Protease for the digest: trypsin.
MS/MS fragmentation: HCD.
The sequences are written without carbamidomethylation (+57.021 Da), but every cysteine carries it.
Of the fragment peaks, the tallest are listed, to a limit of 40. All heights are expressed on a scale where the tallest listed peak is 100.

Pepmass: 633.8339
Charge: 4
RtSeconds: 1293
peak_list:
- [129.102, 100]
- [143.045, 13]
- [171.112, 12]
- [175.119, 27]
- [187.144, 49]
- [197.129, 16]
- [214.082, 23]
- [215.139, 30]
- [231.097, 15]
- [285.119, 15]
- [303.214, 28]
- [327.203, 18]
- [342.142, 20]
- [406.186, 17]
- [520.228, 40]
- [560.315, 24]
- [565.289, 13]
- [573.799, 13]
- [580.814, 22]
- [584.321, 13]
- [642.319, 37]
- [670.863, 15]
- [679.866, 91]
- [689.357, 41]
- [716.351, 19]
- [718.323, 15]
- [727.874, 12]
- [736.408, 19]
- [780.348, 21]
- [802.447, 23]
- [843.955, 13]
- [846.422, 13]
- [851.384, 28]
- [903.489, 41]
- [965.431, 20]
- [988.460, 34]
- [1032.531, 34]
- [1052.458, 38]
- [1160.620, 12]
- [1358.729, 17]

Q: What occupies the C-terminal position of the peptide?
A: Arginine, symbol R.

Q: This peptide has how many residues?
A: Length: 21 residues.

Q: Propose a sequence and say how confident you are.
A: KTETQ(+0.98)EKNTLPTKETIEQEKR
Confidence in the match: confident, 98%
Runners-up: -

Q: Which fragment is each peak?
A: y_1 = 175.119; y_2 = 303.214; y_4 = 560.315; y_5 = 689.357; y_6 = 802.447; y_7 = 903.489; y_8 = 1032.531; y_9 = 1160.620; y_9^2 = 580.814; y_11 = 1358.729; y_11^2 = 679.866; y_12^2 = 736.408; y_14^2 = 843.955; b_6 = 718.323; b_7 = 846.422; y_11-H2O^2 = 670.863; TL-CO internal = 187.144; TL-H2O internal = 197.129; TL internal = 215.139; TE internal = 231.097; PTK internal = 327.203

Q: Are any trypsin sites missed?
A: After K1, K7, K13 and K20; 4 in total.

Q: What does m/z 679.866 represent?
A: The peak at m/z 679.866 belongs to y_11^2, i.e. the last 11 residues (PTKETIEQEKR), charge 2+.

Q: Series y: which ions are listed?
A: y1, y2, y4, y5, y6, y7, y8, y9, y11, y12 and y14.